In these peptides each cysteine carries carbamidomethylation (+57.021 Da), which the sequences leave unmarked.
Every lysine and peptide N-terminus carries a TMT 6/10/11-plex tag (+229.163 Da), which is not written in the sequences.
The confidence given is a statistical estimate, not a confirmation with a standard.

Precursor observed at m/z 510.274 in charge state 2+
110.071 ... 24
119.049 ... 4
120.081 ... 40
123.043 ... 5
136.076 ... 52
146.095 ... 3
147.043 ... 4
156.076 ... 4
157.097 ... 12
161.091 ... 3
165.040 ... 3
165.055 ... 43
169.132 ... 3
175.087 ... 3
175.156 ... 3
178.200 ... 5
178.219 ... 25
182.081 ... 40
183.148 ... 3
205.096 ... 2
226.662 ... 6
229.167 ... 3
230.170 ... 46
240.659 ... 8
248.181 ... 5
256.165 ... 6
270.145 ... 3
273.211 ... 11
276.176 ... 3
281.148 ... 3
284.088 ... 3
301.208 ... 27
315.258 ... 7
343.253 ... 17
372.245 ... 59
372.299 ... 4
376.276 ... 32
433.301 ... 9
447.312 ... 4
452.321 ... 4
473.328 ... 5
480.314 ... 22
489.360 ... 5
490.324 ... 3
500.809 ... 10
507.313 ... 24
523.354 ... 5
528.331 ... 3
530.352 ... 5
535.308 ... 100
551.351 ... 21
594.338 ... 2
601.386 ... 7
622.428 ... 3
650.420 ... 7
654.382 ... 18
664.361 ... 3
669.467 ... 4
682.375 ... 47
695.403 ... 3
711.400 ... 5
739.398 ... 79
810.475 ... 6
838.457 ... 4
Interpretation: AAYFGVY
Confidence: 98%
Also possible: none
Mods: only the fixed ones
Elemental formula: C48[13C]4H71N8[15N]O12
Matched intensity: 61%
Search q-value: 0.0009
Protein match: ADP/ATP translocase 1 (Slc25a4, P48962)
Position in protein: 189-195
Species: Mus musculus
Precursor neutral mass: 1018.533 Da
Stretches of unproven order: none
Peak annotations: 535.308 = b3; 739.398 = b5; 372.245 = b2; 136.076 = imm Y; 682.375 = b4; 230.170 = tag ion; 182.081 = y1; 120.081 = imm F; 301.208 = b1; 507.313 = a3; 654.382 = a4; 157.097 = internal-GV; 273.211 = a1; 711.400 = a5; 281.148 = y2; 664.361 = b4-H2O; 205.096 = internal-FG

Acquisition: The sample was obtained from Mus musculus. The sample: run type: fraction series; material: soleus muscle. The digestion used trypsin. The measurements used LTQ Orbitrap Elite as the mass spectrometer and HCD for fragmentation.